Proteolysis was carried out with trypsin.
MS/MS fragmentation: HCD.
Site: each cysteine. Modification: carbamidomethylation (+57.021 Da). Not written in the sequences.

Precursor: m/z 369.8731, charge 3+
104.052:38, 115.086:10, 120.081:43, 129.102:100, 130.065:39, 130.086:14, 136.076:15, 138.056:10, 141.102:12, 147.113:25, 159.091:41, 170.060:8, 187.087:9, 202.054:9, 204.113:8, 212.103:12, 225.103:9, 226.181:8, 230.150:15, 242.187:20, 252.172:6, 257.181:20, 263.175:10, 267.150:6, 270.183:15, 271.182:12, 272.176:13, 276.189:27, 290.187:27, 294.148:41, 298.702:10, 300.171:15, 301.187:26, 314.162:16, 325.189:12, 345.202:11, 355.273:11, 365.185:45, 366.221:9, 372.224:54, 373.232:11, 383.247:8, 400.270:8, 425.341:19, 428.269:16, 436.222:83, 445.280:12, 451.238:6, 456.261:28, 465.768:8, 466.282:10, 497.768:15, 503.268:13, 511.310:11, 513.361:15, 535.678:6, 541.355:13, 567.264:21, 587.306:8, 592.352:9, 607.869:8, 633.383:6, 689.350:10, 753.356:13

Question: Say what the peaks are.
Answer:
104.052	M immonium
129.102	y(1)-H2O
130.086	y(1)-NH3
147.113	y(1)
159.091	W immonium
230.150	y(2)-CH4SO
242.187	b(2)
271.182	b(4)²⁺
294.148	y(2)
301.187	y(3)-CH4SO
355.273	b(3)
365.185	y(3)
372.224	b(6)²⁺
428.269	internal KLW
436.222	y(4)
465.768	y(8)-CH4SO²⁺
497.768	y(8)²⁺
503.268	y(5)-CH4SO
513.361	a(4)
541.355	b(4)
567.264	y(5)
689.350	y(6)-CH4SO
753.356	y(6)

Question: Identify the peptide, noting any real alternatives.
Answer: LKLWMAAM[Oxidation]K, 0.99

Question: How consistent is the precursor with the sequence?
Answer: Theoretical m/z 369.8733; mass error -0.5 ppm.

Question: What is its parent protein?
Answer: Glutathione S-transferase omega-1 (GSTO1, P78417), residues 199 to 207.

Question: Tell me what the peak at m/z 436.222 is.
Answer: The ion y(4) accounts for m/z 436.222: the last 4 residues (AAMK), charge 1+.